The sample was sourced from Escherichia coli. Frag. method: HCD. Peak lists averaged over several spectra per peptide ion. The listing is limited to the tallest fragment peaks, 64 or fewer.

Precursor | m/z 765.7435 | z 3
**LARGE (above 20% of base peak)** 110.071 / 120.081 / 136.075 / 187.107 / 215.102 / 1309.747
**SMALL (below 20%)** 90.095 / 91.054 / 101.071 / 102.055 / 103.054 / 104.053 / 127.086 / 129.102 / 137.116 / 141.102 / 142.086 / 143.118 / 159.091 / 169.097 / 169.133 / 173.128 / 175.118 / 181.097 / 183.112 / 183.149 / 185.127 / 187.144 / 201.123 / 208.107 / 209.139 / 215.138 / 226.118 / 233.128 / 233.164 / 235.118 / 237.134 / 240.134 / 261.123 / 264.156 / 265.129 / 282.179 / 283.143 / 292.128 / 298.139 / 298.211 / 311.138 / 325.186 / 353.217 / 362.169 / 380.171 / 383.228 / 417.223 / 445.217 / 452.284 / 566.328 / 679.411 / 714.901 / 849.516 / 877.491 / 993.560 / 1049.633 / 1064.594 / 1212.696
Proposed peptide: DVFYQPVHPYSIGLLNAVPR[Label:13C(6)15N(4)]
ID confidence: 0.99
Theoretical neutral mass: 2294.2087 Da
Bonds covered: 11 of 19
Protein: Oligopeptide transport ATP-binding protein OppD (oppD, P76027)
Position in protein: 255-274
Species: Escherichia coli
Ions assigned: y1 (185.127), y2 (282.179), y4 (452.284), y5 (566.328), y6 (679.411), y8 (849.516), y10 (1049.633), y11 (1212.696), y12 (1309.747), b2 (215.102), b3 (362.169), y13-H2O²⁺ (714.901), y16-NH3²⁺ (877.491), a2 (187.107), SI-CO internal (173.128), SI-H2O internal (183.112), SI internal (201.123), VH-CO internal (209.139), QP internal (226.118), PY-CO internal (233.128), HP internal (235.118), VH internal (237.134), PY internal (261.123), FY-CO internal (283.143), YQ internal (292.128), FY internal (311.138), QPV internal (325.186), imm Q (101.071), imm H (110.071), imm F (120.081), imm Y (136.075)